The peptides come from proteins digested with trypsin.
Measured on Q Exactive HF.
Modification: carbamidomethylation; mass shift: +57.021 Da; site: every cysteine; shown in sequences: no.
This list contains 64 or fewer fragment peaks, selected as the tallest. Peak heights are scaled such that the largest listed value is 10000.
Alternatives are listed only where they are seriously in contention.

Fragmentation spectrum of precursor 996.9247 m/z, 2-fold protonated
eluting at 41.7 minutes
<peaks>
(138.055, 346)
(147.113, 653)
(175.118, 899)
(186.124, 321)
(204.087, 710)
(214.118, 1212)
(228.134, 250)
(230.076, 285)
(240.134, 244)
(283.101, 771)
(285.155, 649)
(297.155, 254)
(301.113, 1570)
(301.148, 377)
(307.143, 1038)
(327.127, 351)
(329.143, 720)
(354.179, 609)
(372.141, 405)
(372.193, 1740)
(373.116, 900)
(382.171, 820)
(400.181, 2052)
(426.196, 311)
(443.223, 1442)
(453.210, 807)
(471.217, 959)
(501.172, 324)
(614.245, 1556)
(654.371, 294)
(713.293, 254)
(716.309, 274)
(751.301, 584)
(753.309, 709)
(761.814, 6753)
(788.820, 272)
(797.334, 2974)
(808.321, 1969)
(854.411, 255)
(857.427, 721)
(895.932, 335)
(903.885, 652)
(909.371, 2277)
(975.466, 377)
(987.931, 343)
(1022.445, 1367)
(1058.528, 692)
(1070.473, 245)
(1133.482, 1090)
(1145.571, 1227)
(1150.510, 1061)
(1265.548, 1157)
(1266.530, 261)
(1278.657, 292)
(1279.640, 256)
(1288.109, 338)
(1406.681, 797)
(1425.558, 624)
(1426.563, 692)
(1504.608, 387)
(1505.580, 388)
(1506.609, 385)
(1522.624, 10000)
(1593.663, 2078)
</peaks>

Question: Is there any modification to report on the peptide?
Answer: Nope.

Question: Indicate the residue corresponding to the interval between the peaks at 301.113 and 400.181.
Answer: Taking the difference yields 99.068, in agreement with valine (V), residue mass 99.068.

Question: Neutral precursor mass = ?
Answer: A neutral mass of 1991.835 Da follows from (m/z − 1.00728) × 2.

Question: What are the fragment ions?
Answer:
  147.11 y1 +K
  307.14 y2 +C
  614.25 y4 +CF
  751.30 y5 +H
  808.32 y6 +G
  909.37 y7 +T
  1022.45 y8 +L
  1150.51 y9 +Q
  1265.55 y10 +D
  1425.56 y11 +C
  713.29 y11²⁺
  1522.62 y12 +P
  761.81 y12²⁺
  1593.66 y13 +A
  797.33 y13²⁺
  903.89 y16²⁺ +GGV
  301.11 b4
  400.18 b5 +V
  471.22 b6 +A
  1133.48 y9-NH3
  1504.61 y12-H2O
  1505.58 y12-NH3
  753.31 y12-NH3²⁺
  788.82 y13-NH3²⁺
  283.10 b4-H2O
  382.17 b5-H2O
  453.21 b6-H2O
  443.22 a6
  214.12 GGV internal
  228.13 GVA internal
  230.08 DGG internal
  285.16 GGVA internal
  329.14 DGGV internal
  373.12 PCD internal
  501.17 PCDQ internal
  1426.56 y11+i

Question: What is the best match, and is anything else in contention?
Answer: ADGGVAPCDQLTGHCFCK
P(correct): 0.99

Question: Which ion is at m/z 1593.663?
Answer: The peak at m/z 1593.663 comes from y13, that is, the last 13 residues (APCDQLTGHCFCK), charge 1+.

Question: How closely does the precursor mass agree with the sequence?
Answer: Expected m/z 996.9217; deviation +3.0 ppm.